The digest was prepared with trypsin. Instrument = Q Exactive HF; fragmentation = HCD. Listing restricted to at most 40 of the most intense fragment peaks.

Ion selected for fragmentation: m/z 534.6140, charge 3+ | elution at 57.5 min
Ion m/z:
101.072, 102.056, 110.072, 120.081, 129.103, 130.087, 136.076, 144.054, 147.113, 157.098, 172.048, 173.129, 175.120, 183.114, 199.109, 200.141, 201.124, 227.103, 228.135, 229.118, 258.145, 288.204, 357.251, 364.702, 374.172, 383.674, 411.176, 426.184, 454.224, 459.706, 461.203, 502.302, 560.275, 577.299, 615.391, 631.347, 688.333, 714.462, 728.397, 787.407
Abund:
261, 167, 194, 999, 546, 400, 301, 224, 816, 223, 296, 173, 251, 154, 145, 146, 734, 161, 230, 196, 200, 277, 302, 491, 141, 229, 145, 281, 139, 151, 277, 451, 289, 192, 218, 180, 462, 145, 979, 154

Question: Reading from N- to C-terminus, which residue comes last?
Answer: Residue: lysine (K).

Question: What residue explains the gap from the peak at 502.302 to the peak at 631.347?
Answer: Observed 129.045, residue mass 129.043, matched to glutamate (E).

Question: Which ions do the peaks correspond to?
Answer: imm. Q = 101.072, imm. E = 102.056, imm. F = 120.081, y1-H2O = 129.103, y1-NH3 = 130.087, y1 = 147.113, a2 = 157.098, int(PE-CO) = 199.109, int(VQ-CO) = 200.141, int(EV-CO) = 201.124, int(PE) = 227.103, int(VQ) = 228.135, int(EV) = 229.118, y2-NH3 = 258.145, y7²⁺ = 364.702, int(PFE) = 374.172, b4 = 461.203, y5 = 502.302, b5 = 560.275, y6 = 631.347, b6 = 688.333, y7 = 728.397, b7 = 787.407

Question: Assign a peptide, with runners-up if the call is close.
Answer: SPFEVQVSPEAGVQK
Posterior probability: 99%